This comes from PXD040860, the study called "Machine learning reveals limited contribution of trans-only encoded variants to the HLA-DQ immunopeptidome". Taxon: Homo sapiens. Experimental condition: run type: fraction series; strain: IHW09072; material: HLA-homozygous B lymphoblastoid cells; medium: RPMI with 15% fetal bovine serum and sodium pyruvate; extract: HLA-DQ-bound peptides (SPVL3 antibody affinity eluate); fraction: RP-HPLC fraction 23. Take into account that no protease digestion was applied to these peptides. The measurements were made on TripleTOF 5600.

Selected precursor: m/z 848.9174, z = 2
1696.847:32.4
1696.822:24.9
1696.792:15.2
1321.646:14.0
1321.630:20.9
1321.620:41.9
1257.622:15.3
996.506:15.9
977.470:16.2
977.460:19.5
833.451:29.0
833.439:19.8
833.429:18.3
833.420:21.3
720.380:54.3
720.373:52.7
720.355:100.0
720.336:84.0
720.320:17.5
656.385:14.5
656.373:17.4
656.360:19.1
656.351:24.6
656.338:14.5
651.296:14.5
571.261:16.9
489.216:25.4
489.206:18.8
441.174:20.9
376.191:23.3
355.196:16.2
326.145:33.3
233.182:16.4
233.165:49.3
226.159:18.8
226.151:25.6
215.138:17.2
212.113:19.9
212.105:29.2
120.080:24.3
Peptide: IFDPNNYLPKESM(ox)L
Posterior probability: 90%
Mods: oxidation on M13
Elemental formula: C77H117N17O24S
Error: +1.4 ppm
Bond coverage: 4 of 13
Source protein: Apolipoprotein B-100 (APOB, P04114)
Protein positions: 660-673
Species: Homo sapiens
Neutral mass: 1695.820 Da
Peak assignments: 720.355 is y(6) | 833.439 is y(7) | 996.506 is y(8) | 1321.646 is y(11) | 376.191 is b(3) | 977.470 is b(8) | 215.138 is y(2)-CH4SO | 656.360 is y(6)-CH4SO | 233.165 is a(2) | 1696.822 is precursor | 326.145 is int(PNN) | 355.196 is int(PKE) | 441.174 is int(DPNN) | 489.206 is int(PNNY) | 120.080 is immonium F